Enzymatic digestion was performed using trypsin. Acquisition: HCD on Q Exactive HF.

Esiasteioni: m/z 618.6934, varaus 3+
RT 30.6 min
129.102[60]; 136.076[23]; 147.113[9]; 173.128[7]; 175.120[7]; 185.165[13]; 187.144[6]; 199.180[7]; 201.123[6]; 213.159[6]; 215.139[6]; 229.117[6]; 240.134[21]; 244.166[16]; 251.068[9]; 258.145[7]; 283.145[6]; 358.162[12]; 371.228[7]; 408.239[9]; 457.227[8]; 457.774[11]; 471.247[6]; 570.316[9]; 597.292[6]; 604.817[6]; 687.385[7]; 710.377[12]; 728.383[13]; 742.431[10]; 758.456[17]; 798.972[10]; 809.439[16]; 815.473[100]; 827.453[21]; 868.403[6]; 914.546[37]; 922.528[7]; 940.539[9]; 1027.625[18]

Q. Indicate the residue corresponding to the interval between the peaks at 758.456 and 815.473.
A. Delta = 57.017; match: glycine (G) (residue mass 57.021).

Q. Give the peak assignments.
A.
- y1 +K, 147.113
- y2 +P, 244.166
- y7, 758.456
- y8 +G, 815.473
- y8++, 408.239
- y9 +V, 914.546
- y9++, 457.774
- y10 +L, 1027.625
- y14++, 742.431
- y15++ +I, 798.972
- b2 +EK, 258.145
- b3 +I, 371.228
- b6 +DEI, 728.383
- b7 +V, 827.453
- b8 +L, 940.539
- y1-H2O, 129.102
- b2-H2O, 240.134
- b5-H2O, 597.292
- b6-H2O, 710.377
- b7-H2O, 809.439
- b8-H2O, 922.528
- int IV-CO, 185.165
- int ID-CO, 201.123
- int IV, 213.159
- int ID, 229.117
- int IDE, 358.162
- int DEIV, 457.227
- int IDEI, 471.247

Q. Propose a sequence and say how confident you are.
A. EKIDEIVLVGGSTRIPK (99%)

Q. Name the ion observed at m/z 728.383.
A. The peak at m/z 728.383 is the ion b6, which here means the first 6 residues (EKIDEI), charge 1+.